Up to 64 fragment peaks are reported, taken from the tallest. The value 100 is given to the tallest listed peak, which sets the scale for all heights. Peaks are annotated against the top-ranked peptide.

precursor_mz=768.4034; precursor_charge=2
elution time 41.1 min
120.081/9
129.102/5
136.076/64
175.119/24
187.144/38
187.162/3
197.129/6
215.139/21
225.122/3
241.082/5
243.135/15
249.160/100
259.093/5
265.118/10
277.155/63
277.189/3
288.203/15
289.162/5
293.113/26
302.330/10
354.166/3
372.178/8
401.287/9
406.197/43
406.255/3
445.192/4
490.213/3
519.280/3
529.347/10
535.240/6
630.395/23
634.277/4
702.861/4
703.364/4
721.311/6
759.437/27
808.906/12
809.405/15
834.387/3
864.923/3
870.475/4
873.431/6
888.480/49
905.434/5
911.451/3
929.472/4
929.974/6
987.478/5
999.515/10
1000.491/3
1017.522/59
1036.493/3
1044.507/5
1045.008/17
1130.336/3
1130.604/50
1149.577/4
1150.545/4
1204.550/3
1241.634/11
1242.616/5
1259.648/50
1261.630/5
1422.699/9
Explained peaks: 175.12 -> y1, 288.20 -> y2, 401.29 -> y3, 529.35 -> y4, 630.40 -> y5, 759.44 -> y6, 888.48 -> y7, 1017.52 -> y8, 1130.60 -> y9, 1259.65 -> y10, 1422.70 -> y11, 277.16 -> b2, 406.20 -> b3, 519.28 -> b4, 870.48 -> y7-H2O, 999.52 -> y8-H2O, 1000.49 -> y8-NH3, 1241.63 -> y10-H2O, 1242.62 -> y10-NH3, 249.16 -> a2, 215.14 -> internal EL-CO, 225.12 -> internal EL-H2O, 241.08 -> internal EE-H2O, 243.14 -> internal EL, 259.09 -> internal EE, 265.12 -> internal YE-CO, 293.11 -> internal YE, 354.17 -> internal ELE-H2O, 372.18 -> internal ELE, 535.24 -> internal YELE, 136.08 -> imm Y
Best hit: IYELEEETQILR
Reliability: 99%
Mods: none
Elemental formula: C68H110N16O24
Monoisotopic mass: 1534.7879 Da
Precursor error: +2.8 ppm
Intensity explained: 78%
Cleavages seen: 11 of 11
Protein's organism: Giardia duodenalis
Stretches of unproven order: none

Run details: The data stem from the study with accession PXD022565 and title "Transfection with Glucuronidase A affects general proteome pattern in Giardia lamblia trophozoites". The analysed material came from Giardia duodenalis assemblage B. Experimental condition: strain: WBC6; material: trophozoites; genotype: wild type (untransfected); medium: modified TYI-S-33. Proteins were proteolysed with trypsin. Measured on Q Exactive HF (HCD).